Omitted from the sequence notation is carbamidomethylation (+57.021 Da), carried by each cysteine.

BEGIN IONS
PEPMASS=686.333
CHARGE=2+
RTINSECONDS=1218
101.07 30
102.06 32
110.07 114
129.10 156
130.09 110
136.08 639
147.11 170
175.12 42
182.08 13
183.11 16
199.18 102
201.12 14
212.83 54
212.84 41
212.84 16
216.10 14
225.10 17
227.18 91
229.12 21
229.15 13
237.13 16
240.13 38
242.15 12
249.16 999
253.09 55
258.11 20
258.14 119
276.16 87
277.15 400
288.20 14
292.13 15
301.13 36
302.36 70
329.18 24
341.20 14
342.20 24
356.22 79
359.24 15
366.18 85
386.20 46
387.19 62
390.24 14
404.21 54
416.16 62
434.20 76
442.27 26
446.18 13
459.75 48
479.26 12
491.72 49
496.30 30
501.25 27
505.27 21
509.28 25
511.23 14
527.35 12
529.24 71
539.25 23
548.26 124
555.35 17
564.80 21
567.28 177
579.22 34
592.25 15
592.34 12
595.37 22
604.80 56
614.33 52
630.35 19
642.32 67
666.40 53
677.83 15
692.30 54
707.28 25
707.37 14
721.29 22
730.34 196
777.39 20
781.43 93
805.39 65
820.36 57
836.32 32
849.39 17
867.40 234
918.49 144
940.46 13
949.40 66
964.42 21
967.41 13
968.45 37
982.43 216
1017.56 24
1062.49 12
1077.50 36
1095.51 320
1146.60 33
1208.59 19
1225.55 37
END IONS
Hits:
1. YIIDHYYQEK: almost certain
Modified residues: none
Theoretical neutral mass: 1370.6507 Da
Intensity explained: 80%
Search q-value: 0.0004
Peak identities: 147.11: y1; 276.16: y2; 404.21: y3; 567.28: y4; 730.34: y5; 867.40: y6; 434.20: y6^2; 982.43: y7; 491.72: y7^2; 1095.51: y8; 548.26: y8^2; 1208.59: y9; 604.80: y9^2; 277.15: b2; 390.24: b3; 505.27: b4; 642.32: b5; 805.39: b6; 968.45: b7; 1225.55: b9; 129.10: y1-H2O; 130.09: y1-NH3; 258.14: y2-H2O; 386.20: y3-H2O; 387.19: y3-NH3; 849.39: y6-H2O; 964.42: y7-H2O; 1077.50: y8-H2O; 539.25: y8-H2O^2; 249.16: a2; 614.33: a5; 777.39: a6; 940.46: a7; 677.83: parent-NH3^2; 199.18: internal II-CO; 201.12: internal ID-CO; 225.10: internal DH-CO; 227.18: internal II; 229.12: internal ID; 253.09: internal DH; 258.11: internal QE; 292.13: internal YQ; 301.13: internal HY; 342.20: internal IID; 366.18: internal IDH; 416.16: internal DHY; 479.26: internal IIDH; 529.24: internal IDHY; 579.22: internal DHYY; 592.25: internal HYYQ; 101.07: immonium Q; 102.06: immonium E; 110.07: immonium H; 136.08: immonium Y

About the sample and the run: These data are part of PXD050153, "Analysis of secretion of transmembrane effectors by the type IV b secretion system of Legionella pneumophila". The sample comes from Legionella pneumophila. The peptides come from proteins digested with trypsin. Which instrument and fragmentation? Q Exactive and HCD.